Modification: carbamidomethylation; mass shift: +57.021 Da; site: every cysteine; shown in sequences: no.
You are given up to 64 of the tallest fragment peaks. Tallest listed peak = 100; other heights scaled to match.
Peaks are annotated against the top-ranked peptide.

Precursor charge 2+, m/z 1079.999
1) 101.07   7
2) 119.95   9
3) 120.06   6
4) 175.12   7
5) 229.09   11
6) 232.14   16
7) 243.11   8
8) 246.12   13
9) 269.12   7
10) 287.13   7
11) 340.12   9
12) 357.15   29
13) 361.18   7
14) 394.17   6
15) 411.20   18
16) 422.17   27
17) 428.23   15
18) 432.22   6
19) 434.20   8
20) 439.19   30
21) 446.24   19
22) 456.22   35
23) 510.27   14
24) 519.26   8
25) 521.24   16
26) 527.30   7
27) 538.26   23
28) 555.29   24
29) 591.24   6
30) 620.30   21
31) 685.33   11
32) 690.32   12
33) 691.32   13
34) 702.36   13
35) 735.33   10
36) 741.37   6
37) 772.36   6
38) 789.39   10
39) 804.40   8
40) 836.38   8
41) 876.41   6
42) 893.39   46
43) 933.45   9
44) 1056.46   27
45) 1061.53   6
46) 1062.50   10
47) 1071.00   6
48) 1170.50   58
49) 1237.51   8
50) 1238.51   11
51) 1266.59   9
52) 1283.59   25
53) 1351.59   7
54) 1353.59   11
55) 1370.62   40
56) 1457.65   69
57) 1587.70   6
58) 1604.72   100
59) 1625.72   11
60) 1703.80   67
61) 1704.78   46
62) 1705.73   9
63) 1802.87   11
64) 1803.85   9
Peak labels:
m/z 101.07: imm Q
m/z 175.12: y(1)
m/z 229.09: b(3)
m/z 232.14: y(2)
m/z 243.11: NQ internal
m/z 340.12: b(4)-NH3
m/z 357.15: b(4)
m/z 361.18: y(3)
m/z 428.23: a(5)
m/z 432.22: y(4)
m/z 439.19: b(5)-NH3
m/z 456.22: b(5)
m/z 519.26: y(5)
m/z 538.26: b(6)-NH3
m/z 555.29: b(6)
m/z 620.30: y(6)
m/z 685.33: b(7)-NH3
m/z 702.36: b(7)
m/z 735.33: y(7)
m/z 772.36: b(8)-NH3
m/z 789.39: b(8)
m/z 836.38: y(8)
m/z 876.41: b(9)
m/z 893.39: y(9)
m/z 1056.46: y(10)
m/z 1071.00: p-H2O(2+)
m/z 1170.50: y(11)
m/z 1283.59: y(12)
m/z 1353.59: y(13)-NH3
m/z 1370.62: y(13)
m/z 1457.65: y(14)
m/z 1587.70: y(15)-NH3
m/z 1604.72: y(15)
m/z 1703.80: y(16)
m/z 1802.87: y(17)
Proposed peptides:
- GGNQVVFSSINYGTDTSAEGR [99%]
Chemical formula: C90H139N27O35
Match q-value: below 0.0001
Precursor neutral mass: 2157.983 Da
Order not fixed by the main ion series: G1-N3

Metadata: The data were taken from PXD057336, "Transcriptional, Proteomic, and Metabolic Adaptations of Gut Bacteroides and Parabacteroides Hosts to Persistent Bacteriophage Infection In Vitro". Peptides were produced with trypsin as the protease. MS2 spectra: HCD, acquired on Orbitrap Exploris 480.